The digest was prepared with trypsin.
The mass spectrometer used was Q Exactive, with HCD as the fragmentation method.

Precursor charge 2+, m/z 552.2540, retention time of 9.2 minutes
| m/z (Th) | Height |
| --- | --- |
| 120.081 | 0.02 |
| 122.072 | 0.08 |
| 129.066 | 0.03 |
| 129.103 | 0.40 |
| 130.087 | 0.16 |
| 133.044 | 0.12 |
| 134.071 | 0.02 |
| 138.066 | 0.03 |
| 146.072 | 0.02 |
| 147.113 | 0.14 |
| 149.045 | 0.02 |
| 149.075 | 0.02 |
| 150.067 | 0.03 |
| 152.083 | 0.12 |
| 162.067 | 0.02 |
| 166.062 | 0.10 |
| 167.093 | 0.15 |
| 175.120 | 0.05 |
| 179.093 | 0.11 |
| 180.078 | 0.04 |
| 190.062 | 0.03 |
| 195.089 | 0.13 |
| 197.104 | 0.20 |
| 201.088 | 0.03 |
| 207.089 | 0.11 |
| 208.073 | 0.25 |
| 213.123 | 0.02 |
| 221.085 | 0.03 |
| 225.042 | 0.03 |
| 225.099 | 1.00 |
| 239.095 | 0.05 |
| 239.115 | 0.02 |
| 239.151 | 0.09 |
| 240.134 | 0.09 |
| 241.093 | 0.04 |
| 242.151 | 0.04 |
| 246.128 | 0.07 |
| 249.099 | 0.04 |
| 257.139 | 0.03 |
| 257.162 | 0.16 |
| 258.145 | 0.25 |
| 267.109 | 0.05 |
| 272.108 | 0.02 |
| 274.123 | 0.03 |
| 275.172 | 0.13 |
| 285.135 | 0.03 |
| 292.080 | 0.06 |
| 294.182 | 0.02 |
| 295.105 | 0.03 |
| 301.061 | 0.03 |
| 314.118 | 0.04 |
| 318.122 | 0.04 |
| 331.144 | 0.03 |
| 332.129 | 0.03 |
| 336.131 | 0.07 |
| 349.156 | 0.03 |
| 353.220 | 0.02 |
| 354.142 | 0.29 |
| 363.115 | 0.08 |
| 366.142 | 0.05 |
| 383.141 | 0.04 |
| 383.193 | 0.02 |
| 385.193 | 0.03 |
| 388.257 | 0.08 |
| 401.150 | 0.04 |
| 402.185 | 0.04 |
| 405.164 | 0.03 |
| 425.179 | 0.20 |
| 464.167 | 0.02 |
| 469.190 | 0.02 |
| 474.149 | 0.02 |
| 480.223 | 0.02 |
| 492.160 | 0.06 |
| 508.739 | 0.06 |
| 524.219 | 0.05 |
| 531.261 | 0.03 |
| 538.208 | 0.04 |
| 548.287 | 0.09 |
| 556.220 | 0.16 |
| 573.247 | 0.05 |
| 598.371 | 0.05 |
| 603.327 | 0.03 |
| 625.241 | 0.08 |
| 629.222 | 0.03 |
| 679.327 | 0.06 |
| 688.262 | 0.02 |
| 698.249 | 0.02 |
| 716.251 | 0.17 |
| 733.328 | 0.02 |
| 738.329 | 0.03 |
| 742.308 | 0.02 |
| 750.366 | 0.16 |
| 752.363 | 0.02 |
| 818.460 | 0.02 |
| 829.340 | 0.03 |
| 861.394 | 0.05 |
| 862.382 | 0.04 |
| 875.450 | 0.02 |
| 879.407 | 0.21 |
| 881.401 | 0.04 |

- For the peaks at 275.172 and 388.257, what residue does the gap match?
  The separation is 113.085, consistent with leucine or isoleucine (L/I) at residue mass 113.084.

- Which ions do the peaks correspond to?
  y(1) +K (147.113) | y(2) +Q (275.172) | y(3) +I (388.257) | y(4) +C(cam) (548.287) | y(5) +M (679.327) | y(6) +A (750.366) | y(7) +E (879.407) | y(8)++ +H (508.739) | b(2) +SH (225.099) | b(3) +E (354.142) | b(4) +A (425.179) | b(5) +M (556.220) | b(6) +C(cam) (716.251) | b(7) +I (829.340) | y(1)-H2O (129.103) | y(1)-NH3 (130.087) | y(2)-H2O (257.162) | y(2)-NH3 (258.145) | y(4)-NH3 (531.261) | y(7)-H2O (861.394) | y(7)-NH3 (862.382) | b(2)-H2O (207.089) | b(3)-H2O (336.131) | b(5)-H2O (538.208) | a(2) (197.104) | EA internal (201.088) | HE-CO internal (239.115) | IQ internal (242.151) | C(cam)I-CO internal (246.128) | HE-H2O internal (249.099) | HE internal (267.109) | C(cam)I internal (274.123) | MC(cam) internal (292.080) | EAM-H2O internal (314.118) | EAM internal (332.129) | AMC(cam) internal (363.115) | C(cam)IQ internal (402.185) | MC(cam)I internal (405.164) | HEAM internal (469.190) | EAMC(cam) internal (492.160) | C(cam) immonium (133.044)

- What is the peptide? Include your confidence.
  SHEAMC(cam)IQK (confident)

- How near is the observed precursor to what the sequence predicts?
  Calc. m/z 552.2523, error +3.2 ppm.

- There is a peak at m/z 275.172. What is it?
  The m/z 275.172 peak is y(2), meaning the last 2 residues (QK), charge 1+.

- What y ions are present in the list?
  y1, y2, y3, y4, y5, y6, y7 and y8.